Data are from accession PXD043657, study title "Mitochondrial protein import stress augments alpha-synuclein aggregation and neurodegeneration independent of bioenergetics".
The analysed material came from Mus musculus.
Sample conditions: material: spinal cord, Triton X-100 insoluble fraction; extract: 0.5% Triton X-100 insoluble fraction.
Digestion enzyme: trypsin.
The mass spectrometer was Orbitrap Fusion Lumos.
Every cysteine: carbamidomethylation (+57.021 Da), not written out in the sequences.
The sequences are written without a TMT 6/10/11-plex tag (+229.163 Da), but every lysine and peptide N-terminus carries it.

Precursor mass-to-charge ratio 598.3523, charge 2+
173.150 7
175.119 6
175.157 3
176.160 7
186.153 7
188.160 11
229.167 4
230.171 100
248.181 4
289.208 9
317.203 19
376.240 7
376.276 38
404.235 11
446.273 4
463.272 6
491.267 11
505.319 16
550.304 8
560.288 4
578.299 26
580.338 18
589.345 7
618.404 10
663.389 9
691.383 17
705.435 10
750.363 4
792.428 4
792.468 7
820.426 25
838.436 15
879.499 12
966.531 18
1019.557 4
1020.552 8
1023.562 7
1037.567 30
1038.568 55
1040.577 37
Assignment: SSSELSK
Probability: 80%
Next best: none close
What each peak is:
tag ion 230.171
a1+ 289.208
b1+ 317.203
a2+ 376.240
y1+ 376.276
b2+ 404.235
a3+ 463.272
b3+ 491.267
parent-H2O++ 589.345
y4+ 705.435
a6+ 792.428
y5+ 792.468
b6+ 820.426
y6+ 879.499